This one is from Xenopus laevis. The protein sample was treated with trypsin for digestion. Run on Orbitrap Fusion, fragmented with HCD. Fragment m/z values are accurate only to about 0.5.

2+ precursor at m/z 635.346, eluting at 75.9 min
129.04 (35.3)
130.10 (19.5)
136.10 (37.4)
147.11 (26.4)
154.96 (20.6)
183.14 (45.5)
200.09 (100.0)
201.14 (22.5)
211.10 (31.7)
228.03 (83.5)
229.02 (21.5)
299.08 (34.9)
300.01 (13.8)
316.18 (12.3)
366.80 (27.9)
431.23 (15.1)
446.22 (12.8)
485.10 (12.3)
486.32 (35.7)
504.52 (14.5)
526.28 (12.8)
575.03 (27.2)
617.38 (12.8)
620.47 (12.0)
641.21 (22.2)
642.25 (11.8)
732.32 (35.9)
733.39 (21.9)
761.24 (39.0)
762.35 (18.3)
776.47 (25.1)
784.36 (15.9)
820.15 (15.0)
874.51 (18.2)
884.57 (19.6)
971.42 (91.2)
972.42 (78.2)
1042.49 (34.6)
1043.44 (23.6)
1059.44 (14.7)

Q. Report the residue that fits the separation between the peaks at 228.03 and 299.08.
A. gap=71.05; residue=alanine (A); residue mass=71.04

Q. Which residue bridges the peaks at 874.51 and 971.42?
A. The two peaks differ by 96.91; this matches proline (P), residue mass 97.05.

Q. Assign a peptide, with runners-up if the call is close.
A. NLAPIWEDLAK [confident, 99%]

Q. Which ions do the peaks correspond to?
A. {"y1": 147.11, "y4": 446.22, "y6": 761.24, "y7": 874.51, "y8": 971.42, "y8^2": 486.32, "y9": 1042.49, "b2": 228.03, "b3": 299.08, "y1-18": 129.04, "b2-17": 211.10, "a2": 200.09, "y6 iso1": 762.35, "y9 iso1": 1043.44}

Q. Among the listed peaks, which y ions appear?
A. y1, y4, y6, y7, y8 and y9.

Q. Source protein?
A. Thioredoxin domain-containing protein 5 (txndc5.S, A0A1L8FS49), residues 327 to 337 (not unique: other genes encoding it, 2).